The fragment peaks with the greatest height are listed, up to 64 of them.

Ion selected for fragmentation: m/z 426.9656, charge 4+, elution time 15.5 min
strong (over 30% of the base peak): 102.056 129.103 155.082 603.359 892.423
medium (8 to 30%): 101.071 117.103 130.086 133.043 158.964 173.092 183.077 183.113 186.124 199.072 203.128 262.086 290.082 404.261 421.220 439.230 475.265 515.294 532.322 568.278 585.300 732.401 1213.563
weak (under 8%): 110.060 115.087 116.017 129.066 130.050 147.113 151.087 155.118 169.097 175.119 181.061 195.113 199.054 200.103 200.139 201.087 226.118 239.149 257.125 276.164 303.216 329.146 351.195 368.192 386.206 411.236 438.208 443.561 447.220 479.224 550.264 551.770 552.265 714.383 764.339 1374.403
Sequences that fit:
#1 EAGKAEQVC[Carbamidomethyl]EAQTRK (confidence 99%)
Monoisotopic mass: 1703.8261 Da; Intensity explained: 70%; Protein: Triosephosphate isomerase (tpiA, A0A0B7GU76); Precursor neutral mass: 1703.833 Da; Order not fixed by the main ion series: E1-A2, G3-K4, A5-V8
Fragment annotation: immonium Q = 101.071 | a1 = 102.056 | internal AG = 129.066 | y1-H2O = 129.103 | y1-NH3 = 130.086 | immonium C(cam) = 133.043 | y1 = 147.113 | a2 = 173.092 | b2-H2O = 183.077 | internal GK = 186.124 | internal AQ = 200.103 | internal KA = 200.139 | b2 = 201.087 | internal C[Carbamidomethyl]E-CO = 262.086 | internal C[Carbamidomethyl]E = 290.082 | y2 = 303.216 | internal AEQ = 329.146 | b4-H2O = 368.192 | b4 = 386.206 | y3 = 404.261 | y7-NH3++ = 438.208 | b5-H2O = 439.230 | y4-NH3 = 515.294 | y4 = 532.322 | y9-NH3++ = 551.770 | b6-H2O = 568.278 | y5 = 603.359 | y6-H2O = 714.383 | y6 = 732.401 | y7 = 892.423

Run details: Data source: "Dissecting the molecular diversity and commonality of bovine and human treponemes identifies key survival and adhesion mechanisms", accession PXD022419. Conditions of this sample: material: cell pellet. Proteins were proteolysed with trypsin. The data come from Q Exactive.